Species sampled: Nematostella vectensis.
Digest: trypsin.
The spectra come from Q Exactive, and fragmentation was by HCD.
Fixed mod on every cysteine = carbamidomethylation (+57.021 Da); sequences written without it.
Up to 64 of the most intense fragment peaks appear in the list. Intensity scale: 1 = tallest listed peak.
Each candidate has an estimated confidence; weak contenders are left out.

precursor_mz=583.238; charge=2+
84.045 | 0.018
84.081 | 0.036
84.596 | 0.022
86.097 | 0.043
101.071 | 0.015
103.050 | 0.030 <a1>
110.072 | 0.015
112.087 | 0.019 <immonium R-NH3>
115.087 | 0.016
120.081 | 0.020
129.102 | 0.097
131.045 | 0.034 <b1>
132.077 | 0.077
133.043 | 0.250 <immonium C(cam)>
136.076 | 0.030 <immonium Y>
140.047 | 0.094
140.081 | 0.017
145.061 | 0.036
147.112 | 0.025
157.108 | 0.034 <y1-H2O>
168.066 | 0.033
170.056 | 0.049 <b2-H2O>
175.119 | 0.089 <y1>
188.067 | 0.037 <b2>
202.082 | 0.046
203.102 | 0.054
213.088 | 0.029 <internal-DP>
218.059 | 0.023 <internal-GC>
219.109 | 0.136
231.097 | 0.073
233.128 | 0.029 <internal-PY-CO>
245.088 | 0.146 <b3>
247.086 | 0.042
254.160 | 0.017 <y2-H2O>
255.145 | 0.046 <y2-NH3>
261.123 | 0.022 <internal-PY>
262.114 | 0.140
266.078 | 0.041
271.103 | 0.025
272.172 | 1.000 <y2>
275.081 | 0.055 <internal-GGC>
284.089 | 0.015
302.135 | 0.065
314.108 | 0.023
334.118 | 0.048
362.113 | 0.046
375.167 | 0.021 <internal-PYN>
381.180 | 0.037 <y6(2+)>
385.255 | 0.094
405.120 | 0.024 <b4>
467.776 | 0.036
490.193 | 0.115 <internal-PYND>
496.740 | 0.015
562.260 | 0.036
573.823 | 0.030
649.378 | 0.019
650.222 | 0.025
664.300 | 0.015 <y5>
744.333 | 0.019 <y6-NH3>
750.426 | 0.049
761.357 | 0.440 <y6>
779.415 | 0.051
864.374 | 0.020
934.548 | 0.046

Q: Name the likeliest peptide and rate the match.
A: [Carbamyl]-SGGCPYNDPR (highly likely, 90%)

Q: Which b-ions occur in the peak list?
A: b1, b2, b3 and b4.

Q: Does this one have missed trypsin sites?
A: No.

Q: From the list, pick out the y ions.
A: y1, y2, y5 and y6.